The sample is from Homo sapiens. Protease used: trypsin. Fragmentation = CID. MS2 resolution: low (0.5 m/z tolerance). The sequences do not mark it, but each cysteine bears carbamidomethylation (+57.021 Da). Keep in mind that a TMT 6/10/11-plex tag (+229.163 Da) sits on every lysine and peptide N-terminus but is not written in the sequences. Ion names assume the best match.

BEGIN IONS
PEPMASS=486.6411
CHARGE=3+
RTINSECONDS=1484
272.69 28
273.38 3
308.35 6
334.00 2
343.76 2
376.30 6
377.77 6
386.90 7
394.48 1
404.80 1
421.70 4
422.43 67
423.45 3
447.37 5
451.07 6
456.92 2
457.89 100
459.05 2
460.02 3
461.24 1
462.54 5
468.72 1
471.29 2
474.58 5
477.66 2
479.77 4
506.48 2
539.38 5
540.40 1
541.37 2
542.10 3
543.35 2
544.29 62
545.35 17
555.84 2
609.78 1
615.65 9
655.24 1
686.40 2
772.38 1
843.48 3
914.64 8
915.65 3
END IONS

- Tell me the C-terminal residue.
  Lysine, symbol K.

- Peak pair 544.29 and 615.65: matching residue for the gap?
  They sit 71.36 apart, and that matches alanine (A) (residue mass 71.04).

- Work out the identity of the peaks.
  [(272.69, "y3++"), (308.35, "y4++"), (376.30, "y1+"), (377.77, "b6-H2O++"), (386.90, "b6++"), (422.43, "b7++"), (447.37, "y2+"), (457.89, "b8++"), (506.48, "b9++"), (542.10, "b10++"), (544.29, "y3+"), (545.35, "y3+ 13C"), (615.65, "y4+"), (686.40, "y5+"), (843.48, "b7+"), (914.64, "b8+"), (915.65, "b8+ 13C")]

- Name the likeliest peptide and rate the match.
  {"TALASVAAPAK": "99%"}